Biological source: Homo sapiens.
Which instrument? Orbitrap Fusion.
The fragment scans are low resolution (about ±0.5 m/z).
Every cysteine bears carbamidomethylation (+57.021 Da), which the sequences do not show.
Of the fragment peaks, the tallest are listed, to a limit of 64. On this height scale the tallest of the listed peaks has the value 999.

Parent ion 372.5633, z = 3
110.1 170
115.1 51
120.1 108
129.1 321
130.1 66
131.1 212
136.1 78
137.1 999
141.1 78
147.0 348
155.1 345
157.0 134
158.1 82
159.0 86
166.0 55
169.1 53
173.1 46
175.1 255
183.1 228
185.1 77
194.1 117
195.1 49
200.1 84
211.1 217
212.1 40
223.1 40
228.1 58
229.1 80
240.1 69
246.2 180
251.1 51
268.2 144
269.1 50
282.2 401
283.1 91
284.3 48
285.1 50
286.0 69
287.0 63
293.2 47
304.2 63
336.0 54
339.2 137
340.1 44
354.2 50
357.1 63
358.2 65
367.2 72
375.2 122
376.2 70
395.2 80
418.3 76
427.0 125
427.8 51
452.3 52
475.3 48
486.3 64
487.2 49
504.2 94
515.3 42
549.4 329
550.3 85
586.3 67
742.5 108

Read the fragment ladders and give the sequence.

The 3+ precursor at m/z 372.5633 corresponds to a neutral mass of 1114.668 Da.

y ions in order from the C-terminus, measured from water plus a proton (19.018):
y ion 155.1: +136.1 = residues left unassigned
y ion 268.2: +113.1 = L/I
y ion 339.2: +71.0 = A
y ion 452.3: +113.1 = L/I
y ion 549.4: +97.1 = P
y ion 742.5: +193.1 = residues left unassigned
From the last y ion to the intact peptide (MH+): 373.2 = residues left unassigned

The b ladder begins at 1.007 (a proton) and is read from the N-terminus:
b2 175.1: +174.1 = a mass that would fit S + S
b3 246.2: +71.1 = A

Given the precursor mass, the b ion at 246.2 and the y ion at 742.5 break bonds that are 128.0 apart: K/Q

Reading, N- to C-terminus: [174.1]A(K/Q)[193.1]PLAL[136.1] (unresolved stretches are given as masses). Leu and Ile weigh the same, so both are written L.

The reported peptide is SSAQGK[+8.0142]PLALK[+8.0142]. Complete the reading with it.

The gap of 174.1 is SS, calculated 174.064.
The gap of 193.1 is GK[+8.0142], calculated 193.131.
The gap of 136.1 is K[+8.0142], calculated 136.109.
Its calculated mass is 1114.668 Da, and the precursor gives 1114.668.

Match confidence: 0.99
Assignments:
| m/z | ion |
|---|---|
| 155.1 | y1 |
| 268.2 | y2 |
| 339.2 | y3 |
| 452.3 | y4 |
| 549.4 | y5 |
| 742.5 | y7 |
| 175.1 | b2 |
| 246.2 | b3 |
| 137.1 | y1-H2O |
| 157.0 | b2-H2O |
| 228.1 | b3-H2O |
| 147.0 | a2 |
| 550.3 | y5 isotope |